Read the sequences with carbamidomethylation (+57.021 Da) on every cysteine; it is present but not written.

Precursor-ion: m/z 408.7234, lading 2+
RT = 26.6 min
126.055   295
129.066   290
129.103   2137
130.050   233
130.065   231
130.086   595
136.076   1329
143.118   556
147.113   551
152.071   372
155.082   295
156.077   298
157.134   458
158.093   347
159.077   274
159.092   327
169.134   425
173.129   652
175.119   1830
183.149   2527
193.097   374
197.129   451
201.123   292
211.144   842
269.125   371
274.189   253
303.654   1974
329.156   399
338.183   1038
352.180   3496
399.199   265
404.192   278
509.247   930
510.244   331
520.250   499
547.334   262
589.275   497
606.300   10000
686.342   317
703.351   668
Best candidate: LPPGNYR
Probability: 0.98
Could also be: -
Chemical formula: C37H57N11O10
Calculated monoisotopic mass: 815.4290 Da
Mass error: +4.0 ppm
Share of listed intensity explained: 70%
From protein: Beta-crystallin B1 (CRYBB1, P53674)
Residues: 54-60
Protein's organism: Homo sapiens
Precursor neutral mass: 815.432 Da
Explained peaks: 175.12 y1, 338.18 y2, 509.25 y4, 606.30 y5, 303.65 y5 2+, 703.35 y6, 352.18 y6 2+, 211.14 b2, 158.09 y1-NH3, 589.28 y5-NH3, 183.15 a2, 155.08 internal PG, 269.13 internal PGN, 136.08 Imm-Y

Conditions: Taxon: Homo sapiens. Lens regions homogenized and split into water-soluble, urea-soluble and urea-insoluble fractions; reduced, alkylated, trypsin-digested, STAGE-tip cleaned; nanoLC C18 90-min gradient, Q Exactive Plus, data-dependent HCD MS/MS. Digestion: trypsin. The spectra were recorded with HCD fragmentation.